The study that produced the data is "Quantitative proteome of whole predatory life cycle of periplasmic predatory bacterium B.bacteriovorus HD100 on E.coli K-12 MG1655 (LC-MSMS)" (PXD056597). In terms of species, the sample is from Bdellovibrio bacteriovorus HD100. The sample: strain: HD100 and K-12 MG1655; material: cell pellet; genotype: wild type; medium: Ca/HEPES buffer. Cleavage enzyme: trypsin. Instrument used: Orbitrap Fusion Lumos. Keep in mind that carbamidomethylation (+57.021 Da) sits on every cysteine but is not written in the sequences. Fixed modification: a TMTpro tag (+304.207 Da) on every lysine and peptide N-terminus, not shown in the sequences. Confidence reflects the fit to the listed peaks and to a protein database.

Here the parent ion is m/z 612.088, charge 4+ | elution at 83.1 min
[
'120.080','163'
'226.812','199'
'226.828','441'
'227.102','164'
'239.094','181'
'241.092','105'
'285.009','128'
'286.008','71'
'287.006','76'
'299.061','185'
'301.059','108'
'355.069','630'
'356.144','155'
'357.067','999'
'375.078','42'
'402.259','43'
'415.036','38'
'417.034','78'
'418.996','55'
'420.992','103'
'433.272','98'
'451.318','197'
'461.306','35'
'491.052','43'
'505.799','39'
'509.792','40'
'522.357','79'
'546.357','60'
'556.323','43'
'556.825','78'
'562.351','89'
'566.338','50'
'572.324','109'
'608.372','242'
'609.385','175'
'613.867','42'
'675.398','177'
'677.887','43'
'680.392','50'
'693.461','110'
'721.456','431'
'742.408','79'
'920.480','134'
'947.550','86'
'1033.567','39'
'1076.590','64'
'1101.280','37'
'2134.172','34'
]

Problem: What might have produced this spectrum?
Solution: QLEMGGLVFDNQSLSAK, probability 99%

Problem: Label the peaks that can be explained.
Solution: y1 = 451.318, y2 = 522.357, y3 = 609.385, b1 = 433.272, b2 = 546.357, b3 = 675.398, b6 = 920.480, b7 = 1033.567, imm(F) = 120.080